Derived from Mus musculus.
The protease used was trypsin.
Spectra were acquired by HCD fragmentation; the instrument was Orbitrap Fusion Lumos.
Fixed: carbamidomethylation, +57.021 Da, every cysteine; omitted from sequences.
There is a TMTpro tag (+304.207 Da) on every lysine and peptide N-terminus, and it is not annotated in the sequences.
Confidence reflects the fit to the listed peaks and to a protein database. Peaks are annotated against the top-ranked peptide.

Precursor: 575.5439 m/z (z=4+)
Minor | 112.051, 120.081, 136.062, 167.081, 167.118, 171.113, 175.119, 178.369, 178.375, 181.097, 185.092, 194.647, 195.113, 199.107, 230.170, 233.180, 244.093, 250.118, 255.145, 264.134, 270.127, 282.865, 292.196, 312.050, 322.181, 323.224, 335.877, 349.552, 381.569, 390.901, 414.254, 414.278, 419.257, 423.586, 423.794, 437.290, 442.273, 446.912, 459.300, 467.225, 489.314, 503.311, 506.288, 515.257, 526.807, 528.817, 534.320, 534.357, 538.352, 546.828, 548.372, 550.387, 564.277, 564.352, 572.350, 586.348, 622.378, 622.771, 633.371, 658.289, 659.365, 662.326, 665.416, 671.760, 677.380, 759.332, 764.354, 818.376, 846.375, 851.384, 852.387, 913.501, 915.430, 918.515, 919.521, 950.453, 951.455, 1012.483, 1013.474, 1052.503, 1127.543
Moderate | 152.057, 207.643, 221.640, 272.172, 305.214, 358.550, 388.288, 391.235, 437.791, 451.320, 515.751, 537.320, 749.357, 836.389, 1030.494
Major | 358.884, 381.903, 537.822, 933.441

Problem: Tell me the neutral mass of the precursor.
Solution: 2298.146 Da, obtained as 4 × (m/z − 1.00728).

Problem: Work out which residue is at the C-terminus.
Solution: Residue: arginine (R).

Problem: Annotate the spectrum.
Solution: [(120.08, "F immonium"), (167.08, "int. PS-H2O"), (167.12, "int. PP-CO"), (175.12, "y1"), (185.09, "int. PS"), (195.11, "int. PP"), (221.64, "b1++"), (244.09, "int. NE"), (255.15, "y2-NH3"), (272.17, "y2"), (292.20, "b2+++"), (305.21, "tag ion"), (335.88, "b3+++"), (414.28, "a1"), (437.79, "b2++"), (442.27, "b1"), (467.23, "y8++"), (503.31, "b3++"), (515.26, "y4"), (515.75, "y9++"), (537.82, "b4-H3PO4++"), (564.28, "y10++"), (564.35, "int. KM"), (586.35, "b5-H3PO4++"), (662.33, "y5"), (749.36, "y6"), (818.38, "y7-H2O"), (836.39, "y7"), (915.43, "y8-H2O"), (933.44, "y8"), (1012.48, "y9-H2O"), (1013.47, "y9-NH3"), (1030.49, "y9"), (1127.54, "y10")]

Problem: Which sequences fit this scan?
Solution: HKMS(+79.97)PPPSSFNEPR (near certain)

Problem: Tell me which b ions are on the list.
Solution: b1, b2 and b3.